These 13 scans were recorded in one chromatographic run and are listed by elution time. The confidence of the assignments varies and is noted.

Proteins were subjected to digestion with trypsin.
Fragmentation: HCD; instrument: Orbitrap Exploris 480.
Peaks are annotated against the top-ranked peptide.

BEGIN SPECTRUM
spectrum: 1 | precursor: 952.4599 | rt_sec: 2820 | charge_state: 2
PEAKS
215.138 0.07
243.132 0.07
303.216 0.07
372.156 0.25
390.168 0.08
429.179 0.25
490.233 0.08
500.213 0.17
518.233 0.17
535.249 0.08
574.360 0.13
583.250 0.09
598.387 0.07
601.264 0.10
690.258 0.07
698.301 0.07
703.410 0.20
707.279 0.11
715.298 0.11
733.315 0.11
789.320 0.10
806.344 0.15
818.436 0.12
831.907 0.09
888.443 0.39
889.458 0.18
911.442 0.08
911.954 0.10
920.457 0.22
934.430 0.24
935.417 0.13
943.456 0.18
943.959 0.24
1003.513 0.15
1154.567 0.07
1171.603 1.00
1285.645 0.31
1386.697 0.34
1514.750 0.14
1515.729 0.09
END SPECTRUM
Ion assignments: y2 at 303.216 | y5 at 574.360 | y6 at 703.410 | y7 at 818.436 | y8 at 889.458 | y9 at 1003.513 | y11 at 1171.603 | y12 at 1285.645 | y13 at 1386.697 | y15 at 1514.750 | b2 at 243.132 | b3 at 390.168 | b5 at 518.233 | b7 at 733.315 | y11-17 at 1154.567 | b3-18 at 372.156 | b4-18 at 429.179 | b5-18 at 500.213 | b6-18 at 601.264 | b7-18 at 715.298 | a2 at 215.138 | a5 at 490.233 | precursor-64^2 at 920.457 | precursor-18^2 at 943.456 | precursor-17^2 at 943.959
Interpretation: EIM[Oxidation]GATNPANADEGTIRK, secure
Precursor error: -2.8 ppm

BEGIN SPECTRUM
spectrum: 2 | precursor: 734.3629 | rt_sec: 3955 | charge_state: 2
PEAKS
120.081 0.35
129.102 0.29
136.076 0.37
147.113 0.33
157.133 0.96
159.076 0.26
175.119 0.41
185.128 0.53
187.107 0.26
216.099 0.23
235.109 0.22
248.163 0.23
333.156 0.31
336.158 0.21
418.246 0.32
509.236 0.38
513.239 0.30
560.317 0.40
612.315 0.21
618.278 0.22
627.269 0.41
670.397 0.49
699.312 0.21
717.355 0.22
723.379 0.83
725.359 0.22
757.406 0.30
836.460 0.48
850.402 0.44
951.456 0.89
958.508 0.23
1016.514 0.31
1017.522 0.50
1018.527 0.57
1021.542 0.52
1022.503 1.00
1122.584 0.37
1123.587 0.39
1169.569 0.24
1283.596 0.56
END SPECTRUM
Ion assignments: y1 at 147.113 | y2 at 248.163 | y4 at 509.236 | y7 at 850.402 | y8 at 951.456 | y9 at 1022.503 | y10 at 1169.569 | y12 at 1283.596 | b2 at 185.128 | y1-18 at 129.102 | a2 at 157.133 | precursor-18^2 at 725.359 | internal GGFA at 333.156 | imm(F) at 120.081
Interpretation: ALGGFATNNINM[Oxidation]TK, secure
Precursor error: -5.1 ppm

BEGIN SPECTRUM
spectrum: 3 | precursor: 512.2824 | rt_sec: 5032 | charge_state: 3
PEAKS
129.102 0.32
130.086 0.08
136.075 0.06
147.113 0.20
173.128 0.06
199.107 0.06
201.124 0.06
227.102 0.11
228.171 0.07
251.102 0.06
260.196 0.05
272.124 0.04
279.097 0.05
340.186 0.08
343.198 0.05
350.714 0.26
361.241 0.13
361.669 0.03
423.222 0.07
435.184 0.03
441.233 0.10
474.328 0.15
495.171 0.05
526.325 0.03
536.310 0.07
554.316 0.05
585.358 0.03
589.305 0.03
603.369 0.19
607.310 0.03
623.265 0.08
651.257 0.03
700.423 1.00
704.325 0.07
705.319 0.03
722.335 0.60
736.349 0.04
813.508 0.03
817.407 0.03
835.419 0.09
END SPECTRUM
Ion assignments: y1 at 147.113 | y2 at 260.196 | y3 at 361.241 | y4 at 474.328 | y5 at 603.369 | y6 at 700.423 | y6^2 at 350.714 | y7 at 813.508 | b2 at 228.171 | b3 at 343.198 | b5 at 607.310 | b6 at 722.335 | b6^2 at 361.669 | b7 at 835.419 | y1-18 at 129.102 | y1-17 at 130.086 | y5-18 at 585.358 | b6-18 at 704.325 | b7-18 at 817.407 | internal PE-28 at 199.107 | internal PE at 227.102 | internal DY-28 at 251.102 | internal DY at 279.097 | internal LPE at 340.186 | internal PEIT at 441.233 | internal DYTD at 495.171 | internal PEITL at 554.316 | imm(Y) at 136.075
Interpretation: VKDYTDLPEITLK, secure
Precursor error: -2.4 ppm

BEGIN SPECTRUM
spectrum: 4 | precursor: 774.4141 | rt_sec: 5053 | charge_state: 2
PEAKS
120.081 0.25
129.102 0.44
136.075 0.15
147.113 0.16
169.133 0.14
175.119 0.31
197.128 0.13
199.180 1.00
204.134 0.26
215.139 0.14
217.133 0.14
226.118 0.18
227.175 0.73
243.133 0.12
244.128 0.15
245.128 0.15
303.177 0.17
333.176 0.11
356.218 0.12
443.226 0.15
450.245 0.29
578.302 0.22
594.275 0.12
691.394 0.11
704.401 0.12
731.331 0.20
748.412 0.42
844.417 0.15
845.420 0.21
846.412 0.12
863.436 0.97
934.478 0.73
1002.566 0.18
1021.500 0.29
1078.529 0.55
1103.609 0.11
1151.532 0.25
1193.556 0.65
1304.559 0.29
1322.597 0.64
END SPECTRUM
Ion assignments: y1 at 175.119 | y6 at 704.401 | y9 at 1002.566 | y10 at 1103.609 | b2 at 215.139 | b2-18 at 197.128
Interpretation: LTETTGQLSTIIDR, probable
Precursor error: -4.3 ppm
Probable second peptide in the scan: DKMGEAPFSVDANLLHSSSEGK, charge 3, m/z 773.70; its peaks: y1 at 147.113 | y2 at 204.134 | b2 at 244.128 | y3 at 333.176 | y6 at 594.275 | y7 at 731.331 | y8 at 844.417

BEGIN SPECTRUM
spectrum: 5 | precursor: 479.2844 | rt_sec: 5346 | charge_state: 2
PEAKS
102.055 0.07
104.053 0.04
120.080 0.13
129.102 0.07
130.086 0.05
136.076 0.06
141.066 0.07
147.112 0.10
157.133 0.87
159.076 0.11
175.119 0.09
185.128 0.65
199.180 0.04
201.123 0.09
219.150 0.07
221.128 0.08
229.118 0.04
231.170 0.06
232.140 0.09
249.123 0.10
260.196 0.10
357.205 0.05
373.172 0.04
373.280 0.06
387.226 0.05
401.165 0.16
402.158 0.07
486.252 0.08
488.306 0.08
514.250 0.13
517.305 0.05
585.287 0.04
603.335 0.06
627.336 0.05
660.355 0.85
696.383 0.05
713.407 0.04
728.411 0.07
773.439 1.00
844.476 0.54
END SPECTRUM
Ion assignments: y1 at 147.112 | y2 at 260.196 | y3 at 373.280 | y4 at 488.306 | y5 at 603.335 | y6 at 660.355 | y7 at 773.439 | y7^2 at 387.226 | y8 at 844.476 | b2 at 185.128 | b6 at 585.287 | y1-18 at 129.102 | y1-17 at 130.086 | a2 at 157.133 | internal DL-28 at 201.123 | internal DL at 229.118 | internal IGDD at 401.165
Interpretation: LAIGDDLLK, secure
Precursor error: -0.0 ppm

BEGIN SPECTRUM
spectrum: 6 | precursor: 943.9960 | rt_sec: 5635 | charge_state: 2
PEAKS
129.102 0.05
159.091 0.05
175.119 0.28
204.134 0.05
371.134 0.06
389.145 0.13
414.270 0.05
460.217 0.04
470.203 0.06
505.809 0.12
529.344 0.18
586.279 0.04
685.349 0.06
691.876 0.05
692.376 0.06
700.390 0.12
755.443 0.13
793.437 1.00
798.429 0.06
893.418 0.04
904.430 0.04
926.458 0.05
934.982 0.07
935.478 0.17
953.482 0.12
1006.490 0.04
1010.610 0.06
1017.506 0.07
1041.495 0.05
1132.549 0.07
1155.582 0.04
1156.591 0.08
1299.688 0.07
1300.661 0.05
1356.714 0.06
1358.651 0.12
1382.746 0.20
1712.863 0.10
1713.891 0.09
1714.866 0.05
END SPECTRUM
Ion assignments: y1 at 175.119 | y5 at 529.344 | y7 at 755.443 | y9 at 1010.610 | y9^2 at 505.809 | y12^2 at 700.390 | y14^2 at 793.437 | b3 at 389.145 | b9 at 1132.549 | b11 at 1358.651 | b15 at 1712.863 | y12-17 at 1382.746 | y12-17^2 at 691.876 | b3-18 at 371.134 | b4-18 at 470.203 | precursor-18^2 at 934.982 | precursor-17^2 at 935.478 | imm(W) at 159.091 | y12-17^2 13C at 692.376
Interpretation: WDSVPYEVRPEAGLLR, probable
Precursor error: +4.7 ppm

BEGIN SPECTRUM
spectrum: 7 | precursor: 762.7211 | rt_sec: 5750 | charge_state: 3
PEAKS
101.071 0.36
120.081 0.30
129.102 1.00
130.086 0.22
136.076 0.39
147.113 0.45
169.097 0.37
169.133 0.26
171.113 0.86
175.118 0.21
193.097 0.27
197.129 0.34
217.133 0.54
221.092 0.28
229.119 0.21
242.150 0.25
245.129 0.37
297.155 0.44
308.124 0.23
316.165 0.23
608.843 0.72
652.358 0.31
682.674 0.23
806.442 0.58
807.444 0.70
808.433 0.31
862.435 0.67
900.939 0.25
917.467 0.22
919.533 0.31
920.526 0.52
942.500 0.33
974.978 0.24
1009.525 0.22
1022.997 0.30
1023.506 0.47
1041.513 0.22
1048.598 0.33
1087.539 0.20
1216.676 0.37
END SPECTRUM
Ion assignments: y1 at 147.113 | y8 at 862.435 | y16^2 at 900.939 | y18^2 at 1022.997 | b2 at 171.113 | b3 at 242.150 | y1-18 at 129.102 | y1-17 at 130.086 | internal APF at 316.165 | imm(Q) at 101.071 | imm(F) at 120.081 | imm(Y) at 136.076 | y18^2 13C at 1023.506
Interpretation: LGAPFAAQYYDVKPDM[Oxidation]ITAAK, probable
Precursor error: +0.6 ppm

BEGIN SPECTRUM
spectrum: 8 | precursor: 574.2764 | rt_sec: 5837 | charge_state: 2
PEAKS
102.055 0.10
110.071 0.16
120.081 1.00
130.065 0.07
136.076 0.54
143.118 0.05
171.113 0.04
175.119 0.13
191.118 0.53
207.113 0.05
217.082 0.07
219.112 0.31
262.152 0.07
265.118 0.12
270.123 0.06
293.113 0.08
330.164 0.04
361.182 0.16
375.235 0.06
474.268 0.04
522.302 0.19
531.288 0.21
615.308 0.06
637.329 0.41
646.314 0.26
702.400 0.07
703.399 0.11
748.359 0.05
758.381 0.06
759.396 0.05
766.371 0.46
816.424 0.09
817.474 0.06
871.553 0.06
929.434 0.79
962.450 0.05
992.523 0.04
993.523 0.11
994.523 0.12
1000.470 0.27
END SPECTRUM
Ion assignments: y1 at 175.119 | y2 at 262.152 | y3 at 375.235 | y4 at 522.302 | y5 at 637.329 | y6 at 766.371 | y7 at 929.434 | y8 at 1000.470 | b2 at 219.112 | y6-18 at 748.359 | a2 at 191.118 | internal YE-28 at 265.118 | internal YE at 293.113 | imm(E) at 102.055 | imm(F) at 120.081 | imm(Y) at 136.076
Interpretation: FAYEDFLSR, secure
Precursor error: +3.2 ppm

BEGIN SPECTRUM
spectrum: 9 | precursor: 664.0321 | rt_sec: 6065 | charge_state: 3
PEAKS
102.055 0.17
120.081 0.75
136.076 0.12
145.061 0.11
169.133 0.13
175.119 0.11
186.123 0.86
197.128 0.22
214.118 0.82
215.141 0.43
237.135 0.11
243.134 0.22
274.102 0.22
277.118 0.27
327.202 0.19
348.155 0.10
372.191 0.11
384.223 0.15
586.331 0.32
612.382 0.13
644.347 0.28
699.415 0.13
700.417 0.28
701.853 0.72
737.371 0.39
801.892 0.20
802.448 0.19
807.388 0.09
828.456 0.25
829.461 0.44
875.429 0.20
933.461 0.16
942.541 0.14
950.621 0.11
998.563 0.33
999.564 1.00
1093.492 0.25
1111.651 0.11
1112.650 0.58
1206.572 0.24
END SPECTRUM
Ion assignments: y1 at 175.119 | y6 at 612.382 | y9 at 950.621 | y13^2 at 700.417 | y15^2 at 802.448 | b2 at 145.061 | b3 at 274.102 | imm(E) at 102.055 | imm(F) at 120.081 | imm(Y) at 136.076
Interpretation: SGELGFYTANPLKPLGVAR, probable
Precursor error: +3.1 ppm
Probable second peptide in the scan: NVIGIELPNVTR, charge 2, m/z 662.88; its peaks: b2 at 214.118 | b3 at 327.202 | b4 at 384.223 | y5 at 586.331 | y6 at 699.415 | y7 at 828.456 | y9 at 998.563 | y10 at 1111.651

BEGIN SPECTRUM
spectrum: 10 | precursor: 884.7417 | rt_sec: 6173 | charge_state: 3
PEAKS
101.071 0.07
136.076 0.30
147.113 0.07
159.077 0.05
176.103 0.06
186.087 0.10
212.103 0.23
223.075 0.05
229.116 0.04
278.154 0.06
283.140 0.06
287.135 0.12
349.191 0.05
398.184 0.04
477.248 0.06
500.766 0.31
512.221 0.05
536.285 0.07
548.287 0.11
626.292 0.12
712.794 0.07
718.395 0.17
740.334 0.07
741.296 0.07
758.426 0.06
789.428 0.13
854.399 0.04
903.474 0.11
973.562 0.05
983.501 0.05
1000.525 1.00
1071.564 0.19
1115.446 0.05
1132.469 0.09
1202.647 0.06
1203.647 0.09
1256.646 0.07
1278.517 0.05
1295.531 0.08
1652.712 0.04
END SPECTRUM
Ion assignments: y1 at 147.113 | y2 at 278.154 | y3 at 349.191 | y4 at 477.248 | y5 at 548.287 | y7 at 718.395 | y8 at 789.428 | y9 at 903.474 | y10 at 1000.525 | y10^2 at 500.766 | y11 at 1071.564 | y11^2 at 536.285 | y13 at 1256.646 | b2 at 229.116 | b5 at 626.292 | b6 at 740.334 | b10 at 1132.469 | b11 at 1295.531 | b15 at 1652.712 | y10-17 at 983.501 | b10-17 at 1115.446 | b11-17 at 1278.517 | internal TG at 159.077 | internal GQ at 186.087 | internal PN at 212.103 | internal APN at 283.140 | internal TGQ at 287.135 | internal PNW at 398.184 | imm(Q) at 101.071 | imm(Y) at 136.076
Interpretation: LDPNWNGGDYYTGQAPNAGLAQAMK, secure
Precursor error: -1.6 ppm

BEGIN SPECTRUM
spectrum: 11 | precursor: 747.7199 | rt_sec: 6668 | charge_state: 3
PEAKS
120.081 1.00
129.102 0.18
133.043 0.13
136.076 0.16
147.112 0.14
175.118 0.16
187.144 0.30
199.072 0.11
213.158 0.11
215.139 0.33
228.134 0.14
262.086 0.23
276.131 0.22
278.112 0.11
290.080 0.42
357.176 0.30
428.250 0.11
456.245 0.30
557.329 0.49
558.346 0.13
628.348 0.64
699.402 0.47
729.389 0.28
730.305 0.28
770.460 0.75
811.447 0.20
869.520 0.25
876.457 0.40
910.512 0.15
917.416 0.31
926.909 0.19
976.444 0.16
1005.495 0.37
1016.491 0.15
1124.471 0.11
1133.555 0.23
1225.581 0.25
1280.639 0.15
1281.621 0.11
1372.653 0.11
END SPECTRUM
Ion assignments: y1 at 147.112 | y5 at 557.329 | y7 at 699.402 | b3 at 228.134 | b4 at 357.176 | b5 at 456.245 | b11 at 1225.581 | b12 at 1372.653 | y1-18 at 129.102 | a5 at 428.250 | imm(F) at 120.081
Interpretation: AGVEVPKNWDEFVAAAPALEK, probable
Precursor error: -4.4 ppm
Probable second peptide in the scan: TLFQEFTPLAGDR, charge 2, m/z 747.88; its peaks: y1 at 175.118 | b2 at 215.139 | y7 at 729.389 | y8 at 876.457 | y9 at 1005.495 | y10 at 1133.555

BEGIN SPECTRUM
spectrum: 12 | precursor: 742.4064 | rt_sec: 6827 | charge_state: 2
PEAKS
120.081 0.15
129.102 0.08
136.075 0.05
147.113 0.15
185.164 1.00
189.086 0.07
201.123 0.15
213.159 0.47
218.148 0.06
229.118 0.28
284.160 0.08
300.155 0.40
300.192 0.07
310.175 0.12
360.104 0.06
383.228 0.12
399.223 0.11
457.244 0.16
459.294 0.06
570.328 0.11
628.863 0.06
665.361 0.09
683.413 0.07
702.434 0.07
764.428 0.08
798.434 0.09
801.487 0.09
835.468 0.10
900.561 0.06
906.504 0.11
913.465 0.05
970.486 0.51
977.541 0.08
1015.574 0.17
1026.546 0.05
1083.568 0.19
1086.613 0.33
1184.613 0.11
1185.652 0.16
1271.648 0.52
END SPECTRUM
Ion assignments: y1 at 147.113 | y2 at 310.175 | y3 at 457.244 | y4 at 570.328 | y5 at 683.413 | y6 at 798.434 | y7 at 913.465 | y8 at 970.486 | y9 at 1083.568 | y10 at 1184.613 | y11 at 1271.648 | b2 at 213.159 | b3 at 300.192 | y1-18 at 129.102 | b4-18 at 383.228 | a2 at 185.164 | internal ST at 189.086 | internal DI-28 at 201.123 | internal DI at 229.118 | imm(F) at 120.081 | imm(Y) at 136.075
Interpretation: LVSTLGDDILFYK, uncertain / LVSTIGDDILFYK, uncertain
The I/L forms fit the peaks equally well.
Probable second peptide in the scan: EDDFAAAVAGYLNK, charge 2, m/z 742.36; its peaks: b3 at 360.104 | y6 at 665.361 | y7 at 764.428 | y8 at 835.468 | y9 at 906.504 | y10 at 977.541

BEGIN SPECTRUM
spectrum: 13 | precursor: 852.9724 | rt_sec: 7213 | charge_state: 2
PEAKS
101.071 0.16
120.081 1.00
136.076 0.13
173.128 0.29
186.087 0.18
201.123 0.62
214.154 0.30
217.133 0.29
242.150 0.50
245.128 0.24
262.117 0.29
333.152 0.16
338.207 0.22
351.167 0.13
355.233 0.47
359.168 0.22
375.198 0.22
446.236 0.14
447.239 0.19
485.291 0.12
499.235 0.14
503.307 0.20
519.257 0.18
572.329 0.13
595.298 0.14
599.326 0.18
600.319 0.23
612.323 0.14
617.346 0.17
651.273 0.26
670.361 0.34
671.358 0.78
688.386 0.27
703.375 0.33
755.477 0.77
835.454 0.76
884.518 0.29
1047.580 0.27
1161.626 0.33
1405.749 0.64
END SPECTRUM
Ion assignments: y7 at 755.477 | y8 at 884.518 | y9 at 1047.580 | y10 at 1161.626 | y12 at 1405.749 | y12^2 at 703.375 | b2 at 201.123 | a2 at 173.128 | internal PFN at 359.168 | internal PFNYE at 651.273 | imm(F) at 120.081 | imm(Y) at 136.076
Interpretation: SLVPFNYEPVLASIR, probable
Precursor error: +3.3 ppm